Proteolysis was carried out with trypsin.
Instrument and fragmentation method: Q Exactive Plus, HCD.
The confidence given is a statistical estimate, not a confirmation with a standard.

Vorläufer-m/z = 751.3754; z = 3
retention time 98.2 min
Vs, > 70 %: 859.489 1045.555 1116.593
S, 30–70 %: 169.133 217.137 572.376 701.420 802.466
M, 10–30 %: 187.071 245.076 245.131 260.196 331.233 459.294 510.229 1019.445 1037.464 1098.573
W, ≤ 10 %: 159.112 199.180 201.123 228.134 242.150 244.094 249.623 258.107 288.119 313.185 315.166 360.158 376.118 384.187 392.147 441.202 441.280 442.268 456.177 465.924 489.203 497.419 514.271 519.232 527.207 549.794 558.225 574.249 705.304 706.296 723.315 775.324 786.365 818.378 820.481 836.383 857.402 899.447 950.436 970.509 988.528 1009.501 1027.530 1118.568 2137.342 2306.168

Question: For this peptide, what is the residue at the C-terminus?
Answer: Lysine, symbol K.

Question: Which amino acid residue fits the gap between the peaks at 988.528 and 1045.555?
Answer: gap=57.027; residue=glycine (G); residue mass=57.021

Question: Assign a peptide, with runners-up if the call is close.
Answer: LMDEFSLNSVAGEGTEIQAIK 0.99

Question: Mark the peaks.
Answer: y2 (260.196); y3 (331.233); y4 (459.294); y5 (572.376); y6 (701.420); y7 (802.466); y8 (859.489); y9 (988.528); y10 (1045.555); y11 (1116.593); b2 (245.131); b3 (360.158); b4 (489.203); b7 (836.383); b8 (950.436); b9 (1037.464); y4-18 (441.280); y4-17 (442.268); y9-18 (970.509); y10-18 (1027.530); y10-18(2+) (514.271); y11-18 (1098.573); y11-18(2+) (549.794); b7-18 (818.378); b9-18 (1019.445); a2 (217.137); internal GE (187.071); internal SL (201.123); internal LN (228.134); internal IQ (242.150); internal GEG (244.094); internal DE (245.076); internal AGE (258.107); internal EGT (288.119); internal IQA (313.185); internal SLN (315.166); internal MDE (376.118); internal DEF (392.147)

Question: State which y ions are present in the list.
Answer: y2, y3, y4, y5, y6, y7, y8, y9, y10 and y11.